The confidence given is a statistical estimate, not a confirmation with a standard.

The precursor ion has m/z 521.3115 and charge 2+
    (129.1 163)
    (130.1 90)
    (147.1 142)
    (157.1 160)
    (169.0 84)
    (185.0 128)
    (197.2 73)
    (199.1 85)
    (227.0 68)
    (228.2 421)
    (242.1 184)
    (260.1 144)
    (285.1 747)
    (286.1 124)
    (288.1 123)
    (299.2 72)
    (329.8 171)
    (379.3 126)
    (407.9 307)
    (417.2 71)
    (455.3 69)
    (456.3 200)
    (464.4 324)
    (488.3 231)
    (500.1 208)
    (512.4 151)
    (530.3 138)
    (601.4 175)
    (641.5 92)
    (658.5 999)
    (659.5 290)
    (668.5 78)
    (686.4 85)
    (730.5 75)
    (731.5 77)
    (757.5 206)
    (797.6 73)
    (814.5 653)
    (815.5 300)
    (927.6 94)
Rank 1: [Carbamyl]-ALGVGLANRK
Posterior probability: 0.90
Modified residues: carbamylation on the N-terminus
Formula: C44H80N16O13
Theoretical neutral mass: 1040.6091 Da
Intensity explained: 72%
Cleavages seen: 8 of 9
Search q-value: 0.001
Protein: Myelin P2 protein (Pmp2, P24526)
Residues: 23-32
Order not fixed by the main ion series: N8-R9
Fragment ions: y1-H2O (129.1) | y1 (147.1) | b2 (228.2) | b3 (285.1) | y6 2+ (329.8) | y7 2+ (379.3) | y8 2+ (407.9) | y3 (417.2) | y9 2+ (464.4) | y4 (488.3) | p-H2O 2+ (512.4) | y5 (601.4) | y6-NH3 (641.5) | y6 (658.5) | y6 iso1 (659.5) | y7 (757.5) | y8-NH3 (797.6) | y8 (814.5) | y8 iso1 (815.5) | y9 (927.6)

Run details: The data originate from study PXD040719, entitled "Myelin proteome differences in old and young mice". The biological source of the sample is Mus musculus. The sample: strain: C57BL/6J; material: sciatic nerve myelin fraction (pooled nerves); extract: myelin isolated by sucrose gradient ultracentrifugation. The enzyme used for digestion was trypsin. Acquisition: HCD on Orbitrap Fusion Lumos. Fragment masses are of low resolution, good to about 0.5 m/z.